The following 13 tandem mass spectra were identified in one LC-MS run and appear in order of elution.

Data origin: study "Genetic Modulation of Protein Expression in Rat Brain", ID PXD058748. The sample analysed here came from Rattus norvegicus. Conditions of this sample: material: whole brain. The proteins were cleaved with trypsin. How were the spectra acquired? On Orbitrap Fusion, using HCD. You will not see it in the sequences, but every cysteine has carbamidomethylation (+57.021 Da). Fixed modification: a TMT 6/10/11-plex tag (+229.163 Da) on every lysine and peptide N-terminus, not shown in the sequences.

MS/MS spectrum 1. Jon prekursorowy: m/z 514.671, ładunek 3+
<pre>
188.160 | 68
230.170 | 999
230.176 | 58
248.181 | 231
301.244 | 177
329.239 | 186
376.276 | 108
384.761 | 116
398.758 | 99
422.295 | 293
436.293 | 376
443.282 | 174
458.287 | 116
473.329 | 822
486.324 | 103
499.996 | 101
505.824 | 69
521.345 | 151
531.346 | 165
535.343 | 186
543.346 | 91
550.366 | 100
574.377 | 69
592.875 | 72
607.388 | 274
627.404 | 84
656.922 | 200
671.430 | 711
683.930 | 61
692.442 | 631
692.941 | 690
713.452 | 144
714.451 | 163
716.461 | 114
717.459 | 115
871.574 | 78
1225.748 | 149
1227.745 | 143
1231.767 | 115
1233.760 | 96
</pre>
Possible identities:
1. VNAKPTPK 0.99
Assignments: cleaved tag = 230.17; a_1 = 301.24; b_1 = 329.24; y_1 = 376.28; b_4(2+) = 436.29; b_2 = 443.28; y_2 = 473.33; a_3 = 486.32; b_6(2+) = 535.34; int NAK = 543.35; y_6(2+) = 550.37; y_3 = 574.38; y_7(2+) = 607.39; int AKPT = 627.40; y_4 = 671.43; b_4 = 871.57

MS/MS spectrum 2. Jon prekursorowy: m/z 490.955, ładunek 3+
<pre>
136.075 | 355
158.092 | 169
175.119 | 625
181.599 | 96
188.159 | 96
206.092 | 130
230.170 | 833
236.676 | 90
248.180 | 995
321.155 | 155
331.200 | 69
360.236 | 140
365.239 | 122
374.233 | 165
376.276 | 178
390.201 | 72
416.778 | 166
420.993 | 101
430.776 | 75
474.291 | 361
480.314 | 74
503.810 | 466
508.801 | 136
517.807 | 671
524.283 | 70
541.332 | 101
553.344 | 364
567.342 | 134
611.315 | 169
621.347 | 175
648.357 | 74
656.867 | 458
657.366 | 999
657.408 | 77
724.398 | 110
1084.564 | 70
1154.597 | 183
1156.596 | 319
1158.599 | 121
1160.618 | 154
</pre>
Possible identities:
1. CKISSVYR 0.99
Assignments: imm Y = 136.08; y_1-NH3 = 158.09; y_1 = 175.12; cleaved tag = 230.17; y_2-NH3 = 321.16; b_2(2+) = 374.23; b_1 = 390.20; b_3(2+) = 430.78; b_4(2+) = 474.29; b_5-H2O(2+) = 508.80; b_5(2+) = 517.81; y_4 = 524.28; y_7(2+) = 541.33; b_6(2+) = 567.34; y_5 = 611.32; y_6 = 724.40

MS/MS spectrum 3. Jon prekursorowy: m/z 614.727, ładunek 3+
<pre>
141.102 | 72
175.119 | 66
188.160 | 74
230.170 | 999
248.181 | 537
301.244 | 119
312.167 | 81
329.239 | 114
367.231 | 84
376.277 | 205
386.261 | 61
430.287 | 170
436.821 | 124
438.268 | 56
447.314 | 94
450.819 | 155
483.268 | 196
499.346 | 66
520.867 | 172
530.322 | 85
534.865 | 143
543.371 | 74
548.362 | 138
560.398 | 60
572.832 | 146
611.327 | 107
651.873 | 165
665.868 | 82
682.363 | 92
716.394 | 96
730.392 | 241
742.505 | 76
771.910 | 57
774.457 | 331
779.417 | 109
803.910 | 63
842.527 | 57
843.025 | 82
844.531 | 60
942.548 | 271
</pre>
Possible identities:
1. VTIKPAPETAK 0.99
Assignments: cleaved tag = 230.17; a_1 = 301.24; b_1 = 329.24; y_1 = 376.28; b_2 = 430.29; y_2 = 447.31; b_4(2+) = 450.82; b_5(2+) = 499.35; b_6(2+) = 534.87; b_3 = 543.37; y_3 = 548.36; y_5 = 774.46; y_7 = 942.55

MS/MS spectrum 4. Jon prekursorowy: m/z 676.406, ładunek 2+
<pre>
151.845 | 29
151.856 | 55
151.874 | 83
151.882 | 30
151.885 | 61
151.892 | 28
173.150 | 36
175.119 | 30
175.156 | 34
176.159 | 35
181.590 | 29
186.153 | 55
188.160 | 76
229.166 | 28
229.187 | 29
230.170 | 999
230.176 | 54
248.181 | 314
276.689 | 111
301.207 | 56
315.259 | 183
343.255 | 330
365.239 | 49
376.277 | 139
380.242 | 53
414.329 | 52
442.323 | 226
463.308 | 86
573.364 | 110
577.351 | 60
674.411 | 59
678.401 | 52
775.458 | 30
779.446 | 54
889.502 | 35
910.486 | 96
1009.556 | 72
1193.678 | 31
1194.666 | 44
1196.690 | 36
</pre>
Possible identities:
1. LVMTTNSK 0.99
Assignments: cleaved tag = 230.17; a_1 = 315.26; b_1 = 343.26; y_1 = 376.28; a_2 = 414.33; b_2 = 442.32; y_2 = 463.31; b_3 = 573.36; y_3 = 577.35; b_4 = 674.41; y_4 = 678.40; b_5 = 775.46; y_5 = 779.45; b_6 = 889.50; y_6 = 910.49; y_7 = 1009.56

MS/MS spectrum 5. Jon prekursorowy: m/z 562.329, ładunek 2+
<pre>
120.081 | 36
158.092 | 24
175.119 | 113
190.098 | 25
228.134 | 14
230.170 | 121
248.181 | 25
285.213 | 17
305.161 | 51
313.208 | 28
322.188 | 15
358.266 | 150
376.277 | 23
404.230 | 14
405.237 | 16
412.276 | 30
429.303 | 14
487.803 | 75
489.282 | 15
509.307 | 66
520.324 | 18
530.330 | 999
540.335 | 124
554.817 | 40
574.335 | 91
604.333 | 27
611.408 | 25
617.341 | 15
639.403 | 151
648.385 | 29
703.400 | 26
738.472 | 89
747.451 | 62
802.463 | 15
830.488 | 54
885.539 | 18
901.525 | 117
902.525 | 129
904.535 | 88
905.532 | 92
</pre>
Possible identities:
1. M(+15.99)VQVVFR 0.90
Assignments: imm F = 120.08; y_1-NH3 = 158.09; y_1 = 175.12; cleaved tag = 230.17; y_2-NH3 = 305.16; y_2 = 322.19; y_3-NH3 = 404.23; b_2-CH4SO = 412.28; y_4 = 520.32; prec-CH4SO(2+) = 530.33; b_3-CH4SO = 540.34; b_3 = 604.33; b_4-CH4SO = 639.40; y_5 = 648.39; b_4 = 703.40; b_5-CH4SO = 738.47; y_6 = 747.45; b_5 = 802.46; b_6-CH4SO = 885.54

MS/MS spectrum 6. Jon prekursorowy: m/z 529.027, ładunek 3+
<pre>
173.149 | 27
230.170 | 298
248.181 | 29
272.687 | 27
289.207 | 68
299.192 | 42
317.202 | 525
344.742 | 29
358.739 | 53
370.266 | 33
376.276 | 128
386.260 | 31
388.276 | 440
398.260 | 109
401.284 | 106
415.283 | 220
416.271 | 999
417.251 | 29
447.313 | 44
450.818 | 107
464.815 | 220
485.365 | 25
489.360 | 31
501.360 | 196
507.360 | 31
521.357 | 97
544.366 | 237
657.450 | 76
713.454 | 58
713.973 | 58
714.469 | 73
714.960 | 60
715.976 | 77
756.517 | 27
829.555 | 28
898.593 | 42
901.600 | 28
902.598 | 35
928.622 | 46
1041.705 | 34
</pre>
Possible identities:
1. EKLVLPAK 0.99
Assignments: cleaved tag = 230.17; y_3(2+) = 272.69; b_2(2+) = 358.74; y_1 = 376.28; b_3(2+) = 415.28; y_2 = 447.31; b_4(2+) = 464.82; b_5(2+) = 521.36; y_3 = 544.37; y_4 = 657.45; y_5 = 756.52; b_3 = 829.56; b_4 = 928.62; b_5 = 1041.71

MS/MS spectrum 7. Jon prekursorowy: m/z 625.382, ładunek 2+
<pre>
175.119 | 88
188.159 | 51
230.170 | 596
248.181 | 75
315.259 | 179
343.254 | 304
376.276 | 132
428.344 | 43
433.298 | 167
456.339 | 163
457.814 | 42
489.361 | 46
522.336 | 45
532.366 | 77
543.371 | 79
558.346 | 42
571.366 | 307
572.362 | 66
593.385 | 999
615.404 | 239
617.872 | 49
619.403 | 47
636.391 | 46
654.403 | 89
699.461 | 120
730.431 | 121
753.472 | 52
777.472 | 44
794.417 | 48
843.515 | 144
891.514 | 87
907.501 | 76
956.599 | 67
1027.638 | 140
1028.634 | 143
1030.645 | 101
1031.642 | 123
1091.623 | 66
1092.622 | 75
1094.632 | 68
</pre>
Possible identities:
1. LLDM(+15.99)VGK 0.99
Assignments: cleaved tag = 230.17; a_1 = 315.26; b_1 = 343.25; y_1 = 376.28; a_2 = 428.34; y_2 = 433.30; b_2 = 456.34; y_3 = 532.37; a_3 = 543.37; b_3 = 571.37; prec-CH4SO(2+) = 593.39; y_4-CH4SO = 615.40; b_4-CH4SO = 654.40; y_5-CH4SO = 730.43; b_5-CH4SO = 753.47; y_6-CH4SO = 843.52

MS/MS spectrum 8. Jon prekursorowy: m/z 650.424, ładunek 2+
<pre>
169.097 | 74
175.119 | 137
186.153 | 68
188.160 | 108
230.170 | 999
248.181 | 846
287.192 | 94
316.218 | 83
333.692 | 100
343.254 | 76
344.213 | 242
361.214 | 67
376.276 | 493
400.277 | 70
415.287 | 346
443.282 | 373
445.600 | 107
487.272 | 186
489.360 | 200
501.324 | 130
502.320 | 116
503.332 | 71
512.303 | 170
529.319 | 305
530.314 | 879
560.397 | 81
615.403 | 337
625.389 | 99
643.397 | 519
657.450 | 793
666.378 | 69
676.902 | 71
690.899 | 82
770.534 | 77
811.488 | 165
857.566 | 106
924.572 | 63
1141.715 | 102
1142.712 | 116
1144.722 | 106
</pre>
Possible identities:
1. GGVSLPALK 0.99
Assignments: int PA = 169.10; cleaved tag = 230.17; b_1 = 287.19; a_2 = 316.22; b_2 = 344.21; y_1 = 376.28; a_3 = 415.29; b_3 = 443.28; y_2 = 489.36; a_4 = 502.32; b_4-H2O = 512.30; b_4 = 530.31; y_3 = 560.40; a_5 = 615.40; b_5-H2O = 625.39; b_5 = 643.40; y_4 = 657.45; y_5 = 770.53; b_7 = 811.49; y_6 = 857.57; b_8 = 924.57

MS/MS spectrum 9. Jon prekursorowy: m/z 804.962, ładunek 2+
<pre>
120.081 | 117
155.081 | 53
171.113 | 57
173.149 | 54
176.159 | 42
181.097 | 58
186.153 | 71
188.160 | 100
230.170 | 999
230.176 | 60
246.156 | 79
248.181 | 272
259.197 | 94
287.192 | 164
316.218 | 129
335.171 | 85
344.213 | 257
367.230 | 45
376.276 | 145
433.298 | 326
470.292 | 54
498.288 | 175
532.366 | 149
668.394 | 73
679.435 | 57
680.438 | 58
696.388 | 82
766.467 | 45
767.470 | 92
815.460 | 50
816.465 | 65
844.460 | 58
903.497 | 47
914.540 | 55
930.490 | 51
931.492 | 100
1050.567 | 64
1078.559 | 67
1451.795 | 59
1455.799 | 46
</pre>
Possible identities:
1. GGPGPTFSFVGK 0.99
Assignments: imm F = 120.08; cleaved tag = 230.17; a_1 = 259.20; b_1 = 287.19; a_2 = 316.22; b_2 = 344.21; y_1 = 376.28; y_2 = 433.30; a_4 = 470.29; b_4 = 498.29; y_3 = 532.37; a_6 = 668.39; y_4 = 679.44; b_6 = 696.39; y_5 = 766.47; b_8 = 930.49

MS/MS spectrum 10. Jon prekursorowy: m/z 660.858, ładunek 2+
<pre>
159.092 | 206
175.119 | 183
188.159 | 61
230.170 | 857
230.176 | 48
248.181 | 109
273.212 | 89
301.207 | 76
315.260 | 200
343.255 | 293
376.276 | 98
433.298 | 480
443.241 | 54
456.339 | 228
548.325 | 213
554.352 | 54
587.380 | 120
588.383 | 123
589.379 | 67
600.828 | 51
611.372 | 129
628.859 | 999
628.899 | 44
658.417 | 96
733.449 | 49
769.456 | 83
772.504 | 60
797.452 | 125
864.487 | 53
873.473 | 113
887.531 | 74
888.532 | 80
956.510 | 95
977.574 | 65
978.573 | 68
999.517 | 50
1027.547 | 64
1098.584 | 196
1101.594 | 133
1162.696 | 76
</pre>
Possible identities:
1. AM(+15.99)GIGWWVR 0.90
Assignments: imm W = 159.09; y_1 = 175.12; cleaved tag = 230.17; a_1 = 273.21; b_1 = 301.21; y_3-NH3 = 443.24; b_4-CH4SO = 554.35; b_5-CH4SO = 611.37; prec-CH4SO(2+) = 628.86; b_6-CH4SO = 797.45; y_7 = 873.47; y_8-CH4SO = 956.51

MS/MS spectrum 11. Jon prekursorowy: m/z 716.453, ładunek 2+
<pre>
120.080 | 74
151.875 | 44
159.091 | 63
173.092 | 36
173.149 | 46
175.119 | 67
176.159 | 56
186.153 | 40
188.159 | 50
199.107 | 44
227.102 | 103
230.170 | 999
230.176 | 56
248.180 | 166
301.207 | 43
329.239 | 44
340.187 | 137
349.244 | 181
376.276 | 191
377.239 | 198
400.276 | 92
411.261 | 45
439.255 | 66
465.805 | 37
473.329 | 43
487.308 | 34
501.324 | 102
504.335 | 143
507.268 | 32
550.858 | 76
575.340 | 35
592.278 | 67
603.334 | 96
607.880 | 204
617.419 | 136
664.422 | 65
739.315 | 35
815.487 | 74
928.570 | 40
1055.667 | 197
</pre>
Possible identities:
1. FPELVIQK 0.98
Assignments: imm F = 120.08; cleaved tag = 230.17; int PEL = 340.19; a_1 = 349.24; y_1 = 376.28; b_1 = 377.24; int PELV = 439.26; y_2-NH3 = 487.31; y_2 = 504.34; a_3 = 575.34; b_3 = 603.33; y_3 = 617.42; b_5 = 815.49; b_6 = 928.57; y_7 = 1055.67

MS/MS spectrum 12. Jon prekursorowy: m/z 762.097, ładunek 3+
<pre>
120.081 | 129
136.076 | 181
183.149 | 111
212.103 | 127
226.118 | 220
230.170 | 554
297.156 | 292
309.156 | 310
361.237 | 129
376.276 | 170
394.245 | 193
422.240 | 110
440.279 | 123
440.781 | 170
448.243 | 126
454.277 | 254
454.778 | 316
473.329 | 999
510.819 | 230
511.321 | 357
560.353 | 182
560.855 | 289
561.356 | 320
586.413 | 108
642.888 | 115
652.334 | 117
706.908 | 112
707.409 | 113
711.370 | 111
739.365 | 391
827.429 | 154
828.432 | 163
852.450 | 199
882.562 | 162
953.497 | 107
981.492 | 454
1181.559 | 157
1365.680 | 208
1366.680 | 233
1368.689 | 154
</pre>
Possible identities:
1. SMFGSLEPPNIPQALPK 0.99
Assignments: imm F = 120.08; cleaved tag = 230.17; int PQA = 297.16; int PPN = 309.16; y_1 = 376.28; int PPNI = 422.24; b_2 = 448.24; y_2 = 473.33; y_3 = 586.41; b_4 = 652.33; a_5 = 711.37; b_5 = 739.37; b_6 = 852.45; y_6 = 882.56; a_7 = 953.50; b_7 = 981.49

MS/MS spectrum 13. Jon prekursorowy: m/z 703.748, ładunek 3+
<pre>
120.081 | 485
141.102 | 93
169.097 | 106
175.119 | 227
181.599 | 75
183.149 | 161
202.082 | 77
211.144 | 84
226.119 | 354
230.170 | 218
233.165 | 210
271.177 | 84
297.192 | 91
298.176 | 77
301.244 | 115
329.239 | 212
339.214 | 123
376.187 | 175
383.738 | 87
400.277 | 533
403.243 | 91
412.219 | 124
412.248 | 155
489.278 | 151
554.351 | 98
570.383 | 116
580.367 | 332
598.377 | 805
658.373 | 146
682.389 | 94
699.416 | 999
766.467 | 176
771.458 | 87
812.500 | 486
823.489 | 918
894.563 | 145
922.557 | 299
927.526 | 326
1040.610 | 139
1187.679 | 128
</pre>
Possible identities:
1. VAPTPAGVFIDIPISNIR 0.99
Assignments: imm F = 120.08; int AP-CO = 141.10; int AP = 169.10; y_1 = 175.12; int IP-CO = 183.15; int SN = 202.08; int IP = 211.14; int PAG = 226.12; cleaved tag = 230.17; y_2-NH3 = 271.18; int PIS = 298.18; a_1 = 301.24; b_1 = 329.24; int FID = 376.19; b_2 = 400.28; int PISN = 412.22; y_4 = 489.28; a_4 = 570.38; b_4-H2O = 580.37; b_4 = 598.38; y_6-NH3 = 682.39; y_6 = 699.42; b_6 = 766.47; y_7 = 812.50; b_7 = 823.49; a_8 = 894.56; b_8 = 922.56; y_8 = 927.53; y_9 = 1040.61; y_10 = 1187.68